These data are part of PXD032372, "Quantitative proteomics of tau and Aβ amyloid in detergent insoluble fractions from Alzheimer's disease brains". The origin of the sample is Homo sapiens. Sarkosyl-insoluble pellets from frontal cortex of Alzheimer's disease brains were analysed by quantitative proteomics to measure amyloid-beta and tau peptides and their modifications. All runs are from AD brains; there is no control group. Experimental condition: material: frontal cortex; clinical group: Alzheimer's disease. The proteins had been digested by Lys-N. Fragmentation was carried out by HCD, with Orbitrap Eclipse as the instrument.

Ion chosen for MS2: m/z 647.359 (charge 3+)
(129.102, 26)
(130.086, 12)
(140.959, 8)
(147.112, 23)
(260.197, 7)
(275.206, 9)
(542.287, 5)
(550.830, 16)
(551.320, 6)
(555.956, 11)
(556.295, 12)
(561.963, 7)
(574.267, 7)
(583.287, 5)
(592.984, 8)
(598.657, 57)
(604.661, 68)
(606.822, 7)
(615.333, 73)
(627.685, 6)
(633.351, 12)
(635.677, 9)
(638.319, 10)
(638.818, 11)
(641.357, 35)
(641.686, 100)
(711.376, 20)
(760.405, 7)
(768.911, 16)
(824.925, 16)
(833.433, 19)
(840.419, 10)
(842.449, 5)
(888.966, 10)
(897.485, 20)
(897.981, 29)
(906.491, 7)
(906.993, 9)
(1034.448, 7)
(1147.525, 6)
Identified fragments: y1-18 = 129.102; y1-17 = 130.086; y1 = 147.112; y2 = 275.206; y9^2 = 550.830; y15^3 = 604.661; b10^2 = 633.351; precursor-18^3 = 641.357; precursor-17^3 = 641.686; b6 = 711.376; b13-17^2 = 760.405; b13^2 = 768.911; b14-17^2 = 824.925; b14^2 = 833.433; b7 = 840.419; b15-17^2 = 888.966; b15^2 = 897.485; y15-17^2 = 897.981; y15^2 = 906.491; y15^2+i = 906.993
Proposed sequence: KPRAEEERRIAAEEKK
Reliability: very likely
PTMs: none; Theoretical neutral mass: 1939.0599 Da; Bond coverage: 7 of 15; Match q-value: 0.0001; Neutral mass: 1939.055 Da; Order taken from the database: P2-E6, R8-I10, A11-E13